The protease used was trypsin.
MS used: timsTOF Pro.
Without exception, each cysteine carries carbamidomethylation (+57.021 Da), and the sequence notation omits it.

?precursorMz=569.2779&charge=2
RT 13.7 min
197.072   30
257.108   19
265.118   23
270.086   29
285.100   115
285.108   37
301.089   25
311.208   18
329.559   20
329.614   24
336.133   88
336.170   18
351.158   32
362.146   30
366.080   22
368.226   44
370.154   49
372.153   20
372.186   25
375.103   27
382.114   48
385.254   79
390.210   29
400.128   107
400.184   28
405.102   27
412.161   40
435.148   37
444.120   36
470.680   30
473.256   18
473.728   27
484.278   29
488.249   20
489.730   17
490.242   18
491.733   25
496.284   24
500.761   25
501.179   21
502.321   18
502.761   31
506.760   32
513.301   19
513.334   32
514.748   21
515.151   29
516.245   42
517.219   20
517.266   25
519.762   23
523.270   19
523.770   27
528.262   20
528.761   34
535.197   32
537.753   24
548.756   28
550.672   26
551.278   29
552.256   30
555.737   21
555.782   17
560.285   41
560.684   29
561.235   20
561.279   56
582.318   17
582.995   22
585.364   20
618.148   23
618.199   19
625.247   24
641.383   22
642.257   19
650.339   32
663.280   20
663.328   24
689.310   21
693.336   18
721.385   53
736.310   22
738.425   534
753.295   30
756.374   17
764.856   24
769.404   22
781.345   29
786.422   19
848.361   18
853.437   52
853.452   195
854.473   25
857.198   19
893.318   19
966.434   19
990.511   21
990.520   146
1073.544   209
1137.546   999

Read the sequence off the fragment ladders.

At charge 2+, a precursor m/z of 569.2779 gives a neutral mass of 1136.541 Da.

Starting from water plus a proton (19.018), the y series reads from the C-terminus:
y ion 385.254: +366.236 = a gap (residues unknown)
y ion 641.383: +256.129 = tentatively Q + Q
y ion 738.425: +97.042 = P
y ion 853.452: +115.027 = D
y ion 990.511: +137.059 = H
MH+ minus the last y ion: 147.04 = M(+15.99)

Here is the b series, read from the N-terminus and starting from a proton (1.007):
b2 285.100: +284.093 = perhaps H + M(+15.99) (order unknown)
b3 400.128: +115.028 = D
b5 625.247: +225.119 = perhaps P + Q (order unknown)
b6 753.295: +128.048 = Q
Subtract the last b ion from the whole peptide (MH+, less water): 366.24 = a gap (residues unknown)

Between the cleavages of b 625.247 and y 641.383, by the precursor mass: 128.07 = Q

That gives M(ox)HDPQQ{366.236}; these steps do not settle the rest.

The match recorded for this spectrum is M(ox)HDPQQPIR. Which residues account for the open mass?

366.236: PIR, 366.238 by calculation
Total: 1136.540 Da calculated, 1136.541 Da from the precursor.

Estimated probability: 99%
Peak annotations:
385.254 → y3 +PIR
641.383 → y5 +QQ
738.425 → y6 +P
853.452 → y7 +D
990.511 → y8 +H
285.100 → b2 +M(ox)H
400.128 → b3 +D
625.247 → b5 +PQ
753.295 → b6 +Q
368.226 → y3-NH3
496.284 → y4-NH3
336.133 → b3-CH4SO
382.114 → b3-H2O
257.108 → a2
1137.546 → prec